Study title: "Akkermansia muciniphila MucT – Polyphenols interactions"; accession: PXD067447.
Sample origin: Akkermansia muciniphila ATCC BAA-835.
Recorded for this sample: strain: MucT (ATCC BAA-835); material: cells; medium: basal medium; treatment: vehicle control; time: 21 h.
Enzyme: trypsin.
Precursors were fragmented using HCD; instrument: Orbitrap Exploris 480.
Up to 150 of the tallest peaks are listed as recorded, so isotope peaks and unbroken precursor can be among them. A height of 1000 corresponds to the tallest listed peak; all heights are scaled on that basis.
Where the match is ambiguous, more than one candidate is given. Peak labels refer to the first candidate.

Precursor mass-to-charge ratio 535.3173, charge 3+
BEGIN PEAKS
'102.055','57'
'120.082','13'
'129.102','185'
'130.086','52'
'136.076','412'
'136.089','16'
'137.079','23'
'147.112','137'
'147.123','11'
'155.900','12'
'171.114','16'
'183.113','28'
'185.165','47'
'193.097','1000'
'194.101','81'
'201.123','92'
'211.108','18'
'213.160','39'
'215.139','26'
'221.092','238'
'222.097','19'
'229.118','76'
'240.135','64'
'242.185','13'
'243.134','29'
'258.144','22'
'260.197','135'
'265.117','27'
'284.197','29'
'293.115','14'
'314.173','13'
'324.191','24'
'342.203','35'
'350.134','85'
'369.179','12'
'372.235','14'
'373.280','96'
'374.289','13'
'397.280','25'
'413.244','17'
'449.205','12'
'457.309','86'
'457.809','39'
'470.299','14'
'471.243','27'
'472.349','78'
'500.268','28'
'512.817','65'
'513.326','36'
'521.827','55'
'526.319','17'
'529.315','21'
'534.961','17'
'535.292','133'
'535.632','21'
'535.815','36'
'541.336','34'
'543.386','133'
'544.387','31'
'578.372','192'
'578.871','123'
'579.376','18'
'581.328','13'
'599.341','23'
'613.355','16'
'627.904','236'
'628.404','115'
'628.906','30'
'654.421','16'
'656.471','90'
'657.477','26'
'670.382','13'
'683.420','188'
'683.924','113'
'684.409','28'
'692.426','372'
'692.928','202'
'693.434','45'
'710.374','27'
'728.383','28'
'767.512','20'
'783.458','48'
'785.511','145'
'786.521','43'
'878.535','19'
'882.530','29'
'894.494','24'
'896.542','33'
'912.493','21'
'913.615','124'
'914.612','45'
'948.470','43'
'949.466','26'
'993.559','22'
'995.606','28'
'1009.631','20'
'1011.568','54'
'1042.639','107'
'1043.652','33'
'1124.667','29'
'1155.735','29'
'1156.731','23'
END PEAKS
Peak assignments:
147.112	y1 +K
260.197	y2 +L
373.280	y3 +L
472.349	y4 +V
543.386	y5 +A
656.471	y6 +L
785.511	y7 +E
913.615	y8 +K
457.309	y8^2
1042.639	y9 +E
521.827	y9^2
1155.735	y10 +L
578.372	y10^2
627.904	y11^2 +V
692.426	y12^2 +E
221.092	b2 +GY
350.134	b3 +E
449.205	b4 +V
948.470	b8
129.102	y1-H2O
130.086	y1-NH3
242.185	y2-H2O
512.817	y9-H2O^2
683.420	y12-H2O^2
193.097	a2
529.315	p-H2O^3
171.114	internal-AV
185.165	internal-VL-CO
201.123	internal-EV-CO
211.108	internal-EV-H2O
213.160	internal-VL
215.139	internal-LE-CO
229.118	internal-EV
240.135	internal-EK-H2O
243.134	internal-LE
258.144	internal-EK
265.117	internal-YE-CO
284.197	internal-LAV
293.115	internal-YE
314.173	internal-ELA
324.191	internal-EVL-H2O
342.203	internal-EVL
397.280	internal-LAVL
470.299	internal-VLEK
471.243	internal-EVLE
500.268	internal-LEKE
102.055	E immonium
136.076	Y immonium
137.079	Y immonium 13C
194.101	a2 13C
222.097	b2 13C
457.809	y8^2 13C
544.387	y5 13C
578.871	y10^2 13C
579.376	y10^2 13C2
628.404	y11^2 13C
628.906	y11^2 13C2
657.477	y6 13C
683.924	y12-H2O^2 13C
692.928	y12^2 13C
693.434	y12^2 13C2
786.521	y7 13C
914.612	y8 13C
949.466	b8 13C
1156.731	y10 13C
Peptide: GYEVLEKELAVLLK [very strong]
PTMs: none; Chemical formula: C75H126N16O22; Theoretical neutral mass: 1602.9233 Da; Precursor error: +4.2 ppm; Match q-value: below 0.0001; Protein match: Lipolytic protein G-D-S-L family (Amuc_1546, B2ULI0); Position in protein: 233-246; Protein's organism: Akkermansia muciniphila; Precursor neutral mass: 1602.930 Da